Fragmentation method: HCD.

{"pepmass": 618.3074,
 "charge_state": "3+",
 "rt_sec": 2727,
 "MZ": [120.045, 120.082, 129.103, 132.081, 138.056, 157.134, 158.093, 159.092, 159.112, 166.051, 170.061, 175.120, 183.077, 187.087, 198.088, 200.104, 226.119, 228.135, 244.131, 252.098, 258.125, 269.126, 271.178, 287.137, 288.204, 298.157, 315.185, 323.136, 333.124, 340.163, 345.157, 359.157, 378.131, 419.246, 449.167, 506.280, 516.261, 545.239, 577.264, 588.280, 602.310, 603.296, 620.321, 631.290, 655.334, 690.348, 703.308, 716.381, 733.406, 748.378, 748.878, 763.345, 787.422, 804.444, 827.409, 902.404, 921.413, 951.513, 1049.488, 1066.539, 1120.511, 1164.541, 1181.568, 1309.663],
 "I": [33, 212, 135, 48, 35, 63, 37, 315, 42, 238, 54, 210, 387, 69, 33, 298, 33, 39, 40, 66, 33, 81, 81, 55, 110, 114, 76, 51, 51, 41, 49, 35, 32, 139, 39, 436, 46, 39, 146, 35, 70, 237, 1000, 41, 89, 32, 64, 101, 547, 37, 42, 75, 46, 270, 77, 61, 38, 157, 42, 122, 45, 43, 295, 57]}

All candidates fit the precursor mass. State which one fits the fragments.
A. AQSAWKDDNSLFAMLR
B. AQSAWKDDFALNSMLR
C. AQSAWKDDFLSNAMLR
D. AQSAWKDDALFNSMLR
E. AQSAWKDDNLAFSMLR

The answer is B. Matched b and y fragment ions: 13 for A, 18 for B, 15 for C, 15 for D and 14 for E.

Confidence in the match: 99%
Peak labels: 120.082 imm(F), 158.093 y1-NH3, 159.092 imm(W), 175.120 y1, 183.077 b2-NH3, 200.104 b2, 228.135 int LN, 244.131 int KD, 258.125 int AW, 269.126 b3-H2O, 271.178 y2-NH3, 287.137 b3, 288.204 y2, 315.185 int WK, 333.124 int NSM, 340.163 b4-H2O, 345.157 int SAW, 359.157 int KDD, 378.131 int DDF, 419.246 y3, 449.167 int DDFA, 506.280 y4, 545.239 int WKDD, 602.310 y5-H2O, 603.296 y5-NH3, 620.321 y5, 655.334 y11++, 716.381 y6-NH3, 733.406 y6, 748.378 y12++, 748.878 y12++ isotope, 787.422 y7-NH3, 804.444 y7, 827.409 y14++, 902.404 b8, 951.513 y8, 1066.539 y9, 1120.511 b10, 1164.541 y10-NH3, 1181.568 y10, 1309.663 y11